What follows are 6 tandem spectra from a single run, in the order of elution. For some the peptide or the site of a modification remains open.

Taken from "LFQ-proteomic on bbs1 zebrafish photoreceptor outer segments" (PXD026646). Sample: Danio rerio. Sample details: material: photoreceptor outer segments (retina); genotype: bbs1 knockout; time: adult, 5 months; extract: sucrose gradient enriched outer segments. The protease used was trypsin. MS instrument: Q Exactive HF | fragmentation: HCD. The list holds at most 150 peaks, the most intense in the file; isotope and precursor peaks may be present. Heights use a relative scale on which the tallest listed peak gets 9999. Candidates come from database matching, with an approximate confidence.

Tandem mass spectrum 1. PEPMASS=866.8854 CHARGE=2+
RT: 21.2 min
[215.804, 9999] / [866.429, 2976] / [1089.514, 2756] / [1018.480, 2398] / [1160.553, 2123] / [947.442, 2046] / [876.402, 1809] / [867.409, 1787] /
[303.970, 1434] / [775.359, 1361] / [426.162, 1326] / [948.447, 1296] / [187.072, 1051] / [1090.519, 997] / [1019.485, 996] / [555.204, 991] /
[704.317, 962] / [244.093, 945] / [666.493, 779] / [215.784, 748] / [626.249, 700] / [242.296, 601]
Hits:
#1 EAEGGEAAAATAENGEQK | very likely, 90%
Mods: none
Fragment annotation:
  704.317 y6
  775.359 y7
  876.402 y8
  947.442 y9
  1018.480 y10
  1089.514 y11
  1160.553 y12
  426.162 b5-H2O
  555.204 b6-H2O
  187.072 int. EG
  244.093 int. EN
  948.447 y9 13C
  1019.485 y10 13C
  1090.519 y11 13C

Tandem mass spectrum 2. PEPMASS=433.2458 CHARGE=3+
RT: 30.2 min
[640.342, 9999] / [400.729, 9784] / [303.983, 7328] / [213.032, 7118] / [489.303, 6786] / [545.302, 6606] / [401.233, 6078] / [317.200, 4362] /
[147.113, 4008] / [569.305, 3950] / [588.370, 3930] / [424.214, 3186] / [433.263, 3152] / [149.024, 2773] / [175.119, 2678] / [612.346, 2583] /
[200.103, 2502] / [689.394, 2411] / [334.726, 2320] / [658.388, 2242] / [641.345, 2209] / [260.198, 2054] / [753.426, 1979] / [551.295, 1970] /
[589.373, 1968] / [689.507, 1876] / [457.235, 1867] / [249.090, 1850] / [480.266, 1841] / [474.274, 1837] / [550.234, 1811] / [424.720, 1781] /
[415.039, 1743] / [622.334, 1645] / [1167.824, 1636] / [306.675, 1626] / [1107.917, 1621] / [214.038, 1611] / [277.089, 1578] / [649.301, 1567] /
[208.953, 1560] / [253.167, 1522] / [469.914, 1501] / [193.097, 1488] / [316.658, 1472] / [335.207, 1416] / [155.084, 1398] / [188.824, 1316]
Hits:
#1 LRPDSALAQAQK | very likely, 90%
Mods: none
Fragment annotation:
  147.113 y1
  474.274 y4
  545.302 y5
  658.388 y6
  569.305 b5
  640.342 b6
  753.426 b7
  457.235 y4-NH3
  253.167 b2-NH3
  175.119 b3-H2O 2+
  551.295 b5-H2O
  622.334 b6-H2O
  612.346 a6
  641.345 b6 13C

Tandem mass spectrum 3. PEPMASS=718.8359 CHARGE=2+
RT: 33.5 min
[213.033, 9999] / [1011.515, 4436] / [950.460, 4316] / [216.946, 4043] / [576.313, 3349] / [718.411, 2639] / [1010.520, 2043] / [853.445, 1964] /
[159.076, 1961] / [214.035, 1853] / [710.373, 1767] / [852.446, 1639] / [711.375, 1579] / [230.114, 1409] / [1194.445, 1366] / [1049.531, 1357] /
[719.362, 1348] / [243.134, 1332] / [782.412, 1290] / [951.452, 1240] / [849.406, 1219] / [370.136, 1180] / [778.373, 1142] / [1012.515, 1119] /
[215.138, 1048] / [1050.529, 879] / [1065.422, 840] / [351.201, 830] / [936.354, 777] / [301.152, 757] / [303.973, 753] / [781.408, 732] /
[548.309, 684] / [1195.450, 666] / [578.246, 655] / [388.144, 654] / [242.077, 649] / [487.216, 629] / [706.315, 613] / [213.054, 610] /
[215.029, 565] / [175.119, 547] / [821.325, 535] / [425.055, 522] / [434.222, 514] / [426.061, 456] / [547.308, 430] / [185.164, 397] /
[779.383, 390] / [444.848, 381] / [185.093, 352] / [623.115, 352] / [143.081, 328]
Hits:
#1 DGSQVTASDPQFGK | very likely, 90%
Mods: none
Fragment annotation:
  351.201 y3
  576.313 y5
  778.373 y7
  849.406 y8
  950.460 y9
  1049.531 y10
  388.144 b4
  487.216 b5
  242.077 b3-H2O
  370.136 b4-H2O
  779.383 y7 13C
  1050.529 y10 13C

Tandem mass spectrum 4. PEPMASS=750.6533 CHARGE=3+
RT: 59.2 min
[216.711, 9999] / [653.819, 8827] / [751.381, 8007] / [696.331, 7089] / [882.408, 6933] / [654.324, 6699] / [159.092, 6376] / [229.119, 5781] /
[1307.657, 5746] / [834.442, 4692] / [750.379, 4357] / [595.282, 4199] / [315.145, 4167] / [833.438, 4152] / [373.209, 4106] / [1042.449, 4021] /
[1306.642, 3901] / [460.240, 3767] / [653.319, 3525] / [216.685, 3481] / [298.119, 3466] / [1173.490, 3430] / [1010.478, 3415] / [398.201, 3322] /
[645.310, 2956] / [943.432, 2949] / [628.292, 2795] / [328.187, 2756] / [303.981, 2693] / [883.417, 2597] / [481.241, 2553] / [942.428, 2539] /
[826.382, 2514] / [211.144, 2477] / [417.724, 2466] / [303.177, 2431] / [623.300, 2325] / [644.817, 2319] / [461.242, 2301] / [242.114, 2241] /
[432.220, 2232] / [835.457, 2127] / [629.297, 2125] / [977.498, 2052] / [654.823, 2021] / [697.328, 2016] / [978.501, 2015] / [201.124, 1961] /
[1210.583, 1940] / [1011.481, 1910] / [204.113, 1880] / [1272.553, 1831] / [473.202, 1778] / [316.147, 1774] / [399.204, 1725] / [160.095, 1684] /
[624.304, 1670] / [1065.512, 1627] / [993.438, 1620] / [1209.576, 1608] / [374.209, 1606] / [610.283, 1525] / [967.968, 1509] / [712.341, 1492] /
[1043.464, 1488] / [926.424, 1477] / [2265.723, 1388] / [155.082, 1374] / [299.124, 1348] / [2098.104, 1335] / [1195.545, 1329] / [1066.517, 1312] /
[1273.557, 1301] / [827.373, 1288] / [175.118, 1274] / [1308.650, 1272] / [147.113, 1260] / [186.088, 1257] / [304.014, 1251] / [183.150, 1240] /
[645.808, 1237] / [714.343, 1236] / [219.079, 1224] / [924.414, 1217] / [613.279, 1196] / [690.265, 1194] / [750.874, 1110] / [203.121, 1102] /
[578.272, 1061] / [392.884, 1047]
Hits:
#1 AM[+15.9949]NDLEDSYGQQWTYEQR | near certain, 99%
Mods: oxidation on M2
Fragment annotation:
  175.118 y1
  303.177 y2
  432.220 y3
  595.282 y4
  696.331 y5
  882.408 y6
  1010.478 y7
  1195.545 y9
  219.079 b2
  993.438 y7-NH3
  155.082 b2-CH4SO
  159.092 imm. W
  160.095 imm. W 13C
  697.328 y5 13C
  883.417 y6 13C
  1011.481 y7 13C

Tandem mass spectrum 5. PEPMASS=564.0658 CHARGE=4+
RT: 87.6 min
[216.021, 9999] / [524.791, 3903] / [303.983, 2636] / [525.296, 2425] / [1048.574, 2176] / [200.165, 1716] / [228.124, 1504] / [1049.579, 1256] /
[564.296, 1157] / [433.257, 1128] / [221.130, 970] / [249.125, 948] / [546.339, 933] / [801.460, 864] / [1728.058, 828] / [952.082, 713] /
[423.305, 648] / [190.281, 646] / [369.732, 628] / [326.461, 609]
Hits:
#1 LPVHVPTGVASFPNELLHTPK | toss-up, 60%
Fragment annotation:
  1048.574 y9
  524.791 y9 2+
  546.339 b5
  801.460 b8
  433.257 int. PVHV
  525.296 y9 2+ 13C
  1049.579 y9 13C

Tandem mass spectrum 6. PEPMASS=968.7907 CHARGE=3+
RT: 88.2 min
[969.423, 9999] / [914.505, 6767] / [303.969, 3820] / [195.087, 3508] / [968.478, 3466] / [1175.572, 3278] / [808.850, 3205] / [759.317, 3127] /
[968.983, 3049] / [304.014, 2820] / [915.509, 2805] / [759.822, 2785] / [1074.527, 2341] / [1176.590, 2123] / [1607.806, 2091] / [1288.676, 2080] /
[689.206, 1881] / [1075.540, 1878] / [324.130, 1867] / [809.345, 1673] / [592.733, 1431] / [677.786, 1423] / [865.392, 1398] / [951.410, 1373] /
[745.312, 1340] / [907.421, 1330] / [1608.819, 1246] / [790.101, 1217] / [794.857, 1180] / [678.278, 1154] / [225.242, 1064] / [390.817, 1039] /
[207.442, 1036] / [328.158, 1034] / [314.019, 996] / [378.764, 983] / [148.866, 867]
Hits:
#1 GHEFM[+15.9949]WNEHLGYVLTC[+57.0215]PSNLGTGLR | very likely, 90%
Mods: oxidation on M5 and carbamidomethylation on C16
Fragment annotation:
  914.505 y9
  1074.527 y10
  1175.572 y11
  1288.676 y12
  1607.806 y15
  195.087 b2
  324.130 b3
  592.733 b9 2+
  677.786 b11 2+
  759.317 b12 2+
  808.850 b13 2+
  865.392 b14 2+
  759.822 b12 2+ 13C
  915.509 y9 13C
  1075.540 y10 13C
  1608.819 y15 13C